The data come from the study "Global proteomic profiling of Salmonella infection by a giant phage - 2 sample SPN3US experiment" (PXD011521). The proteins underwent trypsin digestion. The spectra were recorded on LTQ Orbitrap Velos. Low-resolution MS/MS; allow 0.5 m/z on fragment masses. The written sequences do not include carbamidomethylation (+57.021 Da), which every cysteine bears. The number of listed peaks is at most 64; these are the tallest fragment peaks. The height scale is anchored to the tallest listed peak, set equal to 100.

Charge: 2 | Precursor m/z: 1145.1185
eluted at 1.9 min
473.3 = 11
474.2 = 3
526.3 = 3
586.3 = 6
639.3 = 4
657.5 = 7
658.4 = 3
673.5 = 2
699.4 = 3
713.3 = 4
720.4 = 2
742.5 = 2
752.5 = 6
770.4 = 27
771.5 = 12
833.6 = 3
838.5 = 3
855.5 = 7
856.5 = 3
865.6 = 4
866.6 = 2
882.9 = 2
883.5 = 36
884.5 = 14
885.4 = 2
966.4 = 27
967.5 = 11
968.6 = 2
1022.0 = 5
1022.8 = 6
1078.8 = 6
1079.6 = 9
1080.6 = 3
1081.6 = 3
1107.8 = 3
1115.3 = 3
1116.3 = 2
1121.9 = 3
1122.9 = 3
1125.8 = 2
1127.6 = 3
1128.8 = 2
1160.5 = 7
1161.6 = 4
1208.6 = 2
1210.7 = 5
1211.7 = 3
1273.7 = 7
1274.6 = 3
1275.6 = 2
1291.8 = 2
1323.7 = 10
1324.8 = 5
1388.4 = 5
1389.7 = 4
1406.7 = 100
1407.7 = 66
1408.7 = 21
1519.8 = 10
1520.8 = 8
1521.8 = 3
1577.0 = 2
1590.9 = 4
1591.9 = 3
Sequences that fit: {"LPLFDLAIPTELPGVDTHILD": "almost certain, 99%"}
Modified residues: none
Elemental formula: C107H169N23O32
Calculated mass: 2288.2304 Da
Intensity explained: 73%
Backbone bonds with an ion: 8 of 20
Measured neutral mass: 2288.222 Da
Specificity: one end was not made by the enzyme
Residues whose order the peaks leave open: L1-D5, P9-T10, P13-V15, D16-D21
Assignments:
713.3: y6
966.4: y9
1079.6: y10
1208.6: y11
1406.7: y13
1519.8: y14
1590.9: y15
586.3: b5
699.4: b6
770.4: b7
883.5: b8
1081.6: b10
1210.7: b11
1323.7: b12
1577.0: b15
752.5: b7-H2O
865.6: b8-H2O
855.5: a8
771.5: b7 isotope
866.6: b8-H2O isotope
884.5: b8 isotope
967.5: y9 isotope
1080.6: y10 isotope
1211.7: b11 isotope
1324.8: b12 isotope
1407.7: y13 isotope
1520.8: y14 isotope
1591.9: y15 isotope